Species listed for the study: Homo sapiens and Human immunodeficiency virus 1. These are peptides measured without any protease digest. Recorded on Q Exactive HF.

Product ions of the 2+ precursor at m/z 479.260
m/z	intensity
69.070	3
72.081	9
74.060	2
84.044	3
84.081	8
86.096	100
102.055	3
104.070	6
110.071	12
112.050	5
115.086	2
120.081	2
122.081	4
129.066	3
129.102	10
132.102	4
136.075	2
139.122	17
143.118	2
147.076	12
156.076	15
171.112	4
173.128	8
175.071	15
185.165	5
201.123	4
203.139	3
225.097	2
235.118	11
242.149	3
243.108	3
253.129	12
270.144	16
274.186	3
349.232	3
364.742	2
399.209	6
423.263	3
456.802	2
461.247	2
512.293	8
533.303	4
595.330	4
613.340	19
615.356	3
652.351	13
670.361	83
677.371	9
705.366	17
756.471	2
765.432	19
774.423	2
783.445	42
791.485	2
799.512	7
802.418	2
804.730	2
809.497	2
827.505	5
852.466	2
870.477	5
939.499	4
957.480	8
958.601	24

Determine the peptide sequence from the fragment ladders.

The precursor ion at m/z 479.260 carries charge 2+, so its neutral mass is 956.505 Da.

From a start of water plus a proton (19.018), the y ions read from the C-terminal end:
y1 156.076: +137.058 = H
y2 243.108: +87.032 = S
y3 399.209: +156.101 = R
y4 512.293: +113.084 = L/I
y5 613.340: +101.047 = T
y6 670.361: +57.021 = G
y7 783.445: +113.084 = L/I
y8 870.477: +87.032 = S
Taking the last y ion from MH+ leaves 87.04 = S

Record: peptide SSIGTIRSH, matched; mass 956.504 Da, calculated. The masses do not tell L from I, so that choice is not read from the ladders.

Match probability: 0.99
Assignments: 74.060 (imm T), 86.096 (imm L/I), 110.071 (imm H), 143.118 (int IG-28), 147.076 (a2), 156.076 (y1), 171.112 (int IG), 173.128 (int SI-28), 175.071 (b2), 201.123 (int SI), 225.097 (y2-18), 243.108 (y2), 270.144 (b3-18), 399.209 (y3), 512.293 (y4), 595.330 (y5-18), 613.340 (y5), 652.351 (y6-18), 670.361 (y6), 765.432 (y7-18), 783.445 (y7), 852.466 (y8-18), 870.477 (y8)